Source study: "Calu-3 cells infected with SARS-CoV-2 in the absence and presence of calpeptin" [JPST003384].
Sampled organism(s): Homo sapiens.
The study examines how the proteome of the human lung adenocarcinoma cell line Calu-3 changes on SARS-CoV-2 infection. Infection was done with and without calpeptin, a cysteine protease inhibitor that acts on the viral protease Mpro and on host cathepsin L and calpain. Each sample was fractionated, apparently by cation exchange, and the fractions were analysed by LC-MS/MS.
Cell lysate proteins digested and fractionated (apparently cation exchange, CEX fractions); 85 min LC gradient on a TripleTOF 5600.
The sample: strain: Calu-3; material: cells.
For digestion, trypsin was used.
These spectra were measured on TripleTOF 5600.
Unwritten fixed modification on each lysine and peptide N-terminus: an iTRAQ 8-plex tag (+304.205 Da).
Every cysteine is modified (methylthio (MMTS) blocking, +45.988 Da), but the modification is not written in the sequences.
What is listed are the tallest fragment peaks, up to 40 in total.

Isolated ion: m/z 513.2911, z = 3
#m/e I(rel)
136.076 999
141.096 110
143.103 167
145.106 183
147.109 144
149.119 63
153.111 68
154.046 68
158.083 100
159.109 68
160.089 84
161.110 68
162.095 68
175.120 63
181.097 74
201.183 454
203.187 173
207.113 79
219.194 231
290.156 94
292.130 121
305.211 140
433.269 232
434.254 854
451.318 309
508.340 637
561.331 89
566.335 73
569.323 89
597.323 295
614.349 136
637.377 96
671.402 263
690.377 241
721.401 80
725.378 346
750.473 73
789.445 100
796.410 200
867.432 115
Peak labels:
  451.318 y1 +K
  508.340 y2 +G
  671.402 y3 +Y
  434.254 b1 +E
  597.323 b2 +Y
  725.378 b3 +Q
  796.410 b4 +A
  569.323 a2
  292.130 internal YQ
  136.076 immonium Y
  305.211 cleaved tag
Call: EYQAAYGK
Estimated confidence: 90%
Other contenders: -
Mods: only the fixed ones | Molecular formula: C56[13C]14H108N16[15N]2O20 | Theoretical neutral mass: 1536.8398 Da | Intensity explained: 54% | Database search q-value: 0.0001 | Protein: Annexin A3 (ANXA3, P12429) | Position in protein: 59-66 | Species: Homo sapiens | Precursor neutral mass: 1536.851 Da